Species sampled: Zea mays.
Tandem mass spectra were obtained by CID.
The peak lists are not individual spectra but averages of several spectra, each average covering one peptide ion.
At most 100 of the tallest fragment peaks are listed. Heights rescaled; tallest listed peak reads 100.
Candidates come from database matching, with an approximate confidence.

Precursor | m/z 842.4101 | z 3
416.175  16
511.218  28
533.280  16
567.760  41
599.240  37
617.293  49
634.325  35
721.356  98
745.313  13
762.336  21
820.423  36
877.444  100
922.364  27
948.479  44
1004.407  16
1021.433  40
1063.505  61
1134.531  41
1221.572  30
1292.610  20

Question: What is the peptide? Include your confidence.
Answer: QSMSTVQC[Carbamidomethyl]VLVASADAGVSTQMVR 99%

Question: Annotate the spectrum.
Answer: y4 at 533.280 | y5 at 634.325 | y6 at 721.356 | b7-NH3 at 745.313 | b7 at 762.336 | y7 at 820.423 | y8 at 877.444 | b8 at 922.364 | y9 at 948.479 | b9-NH3 at 1004.407 | b9 at 1021.433 | y10 at 1063.505 | y12 at 1221.572 | y13 at 1292.610

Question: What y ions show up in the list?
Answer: y4, y5, y6, y7, y8, y9, y10, y12 and y13.

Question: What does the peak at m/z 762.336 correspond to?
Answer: The ion observed at m/z 762.336 is b7. It represents the first 7 residues (QSMSTVQ), charge 1+.